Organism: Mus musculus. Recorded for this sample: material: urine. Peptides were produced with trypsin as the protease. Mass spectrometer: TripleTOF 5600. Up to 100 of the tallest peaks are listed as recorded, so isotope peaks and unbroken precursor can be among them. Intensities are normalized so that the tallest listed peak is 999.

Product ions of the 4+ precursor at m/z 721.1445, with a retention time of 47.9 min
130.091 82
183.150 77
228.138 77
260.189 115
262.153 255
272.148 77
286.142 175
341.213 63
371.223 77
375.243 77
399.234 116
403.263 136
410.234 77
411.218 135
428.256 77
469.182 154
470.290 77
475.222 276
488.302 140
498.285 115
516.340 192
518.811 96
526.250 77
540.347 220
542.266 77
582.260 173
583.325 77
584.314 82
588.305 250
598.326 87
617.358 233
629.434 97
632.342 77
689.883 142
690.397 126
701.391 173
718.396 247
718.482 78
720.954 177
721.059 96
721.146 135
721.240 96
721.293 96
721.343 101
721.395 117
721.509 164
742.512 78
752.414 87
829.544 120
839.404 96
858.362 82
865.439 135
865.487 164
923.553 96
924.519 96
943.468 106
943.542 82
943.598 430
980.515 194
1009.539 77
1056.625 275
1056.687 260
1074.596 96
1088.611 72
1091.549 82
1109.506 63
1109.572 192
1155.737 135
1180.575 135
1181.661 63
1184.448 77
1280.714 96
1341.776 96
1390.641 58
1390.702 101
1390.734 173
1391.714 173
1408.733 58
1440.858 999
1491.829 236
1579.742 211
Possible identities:
1. LAQKVPTANLENVLPLAEDFTEILSR	0.90
Modifications: none
Formula: C129H213N33O41
Theoretical neutral mass: 2880.5597 Da
Error: -3.7 ppm
Bond coverage: 11 of 25
Protein's organism: Mus musculus
Neutral mass: 2880.549 Da
Stretches of unproven order: L1-V5, P6-L10, N12-V13, P15-L16, A17-E18, E22-L24, S25-R26
Marked peaks: 262.153 is y2 | 718.396 is y6 | 1491.829 is b14 | 617.358 is y5 | 540.347 is b5 | 980.515 is y8 | 701.391 is y6-NH3 | 1390.734 is y12 | 865.487 is y7 | 689.883 is b13++ | 721.146 is p++++ | 1180.575 is y10 | 518.811 is b10++ | 752.414 is y13++ | 1091.549 is y9-H2O | 526.250 is internal PLAED | 583.325 is b11++